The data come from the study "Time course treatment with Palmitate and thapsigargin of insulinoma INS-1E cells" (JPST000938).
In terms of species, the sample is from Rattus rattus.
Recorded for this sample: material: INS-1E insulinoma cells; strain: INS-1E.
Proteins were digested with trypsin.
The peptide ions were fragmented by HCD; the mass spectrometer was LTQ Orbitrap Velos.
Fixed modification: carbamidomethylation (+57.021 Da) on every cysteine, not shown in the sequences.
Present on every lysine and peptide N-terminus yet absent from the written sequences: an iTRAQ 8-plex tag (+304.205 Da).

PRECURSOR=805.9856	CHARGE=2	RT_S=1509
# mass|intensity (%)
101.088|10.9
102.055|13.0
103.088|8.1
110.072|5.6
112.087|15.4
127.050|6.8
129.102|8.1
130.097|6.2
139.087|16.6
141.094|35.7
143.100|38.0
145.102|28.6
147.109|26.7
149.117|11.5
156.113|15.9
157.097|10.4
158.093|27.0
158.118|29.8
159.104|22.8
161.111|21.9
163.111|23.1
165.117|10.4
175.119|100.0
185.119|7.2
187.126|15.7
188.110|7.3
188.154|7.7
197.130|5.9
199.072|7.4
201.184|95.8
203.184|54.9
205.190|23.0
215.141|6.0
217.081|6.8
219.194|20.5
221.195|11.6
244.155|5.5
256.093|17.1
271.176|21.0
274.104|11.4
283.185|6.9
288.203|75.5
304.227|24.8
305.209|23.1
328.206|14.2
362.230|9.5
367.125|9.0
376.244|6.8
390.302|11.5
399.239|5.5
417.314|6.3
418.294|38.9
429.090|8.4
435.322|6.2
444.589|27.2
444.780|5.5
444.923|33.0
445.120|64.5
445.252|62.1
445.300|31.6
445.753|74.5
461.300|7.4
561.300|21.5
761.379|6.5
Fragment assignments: 175.12 -> y1 +R, 288.20 -> y2 +I, 561.30 -> y5 +GSE, 761.38 -> y7 +AE, 418.29 -> b1 +L, 158.09 -> y1-NH3, 271.18 -> y2-NH3, 399.24 -> y3-H2O, 390.30 -> a1, 256.09 -> internal EGS-H2O, 274.10 -> internal EGS, 102.06 -> imm. E, 112.09 -> imm. R-NH3, 305.21 -> intact tag
Likeliest peptide: LKAEGSEIR
Chance of being right: 0.99
Formula: C56[13C]14H123N19[15N]2O21
Theoretical neutral mass: 1609.9613 Da
Error: -2.9 ppm
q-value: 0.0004
From protein: Protein disulfide-isomerase (P4hb, P04785)
Precursor neutral mass: 1609.957 Da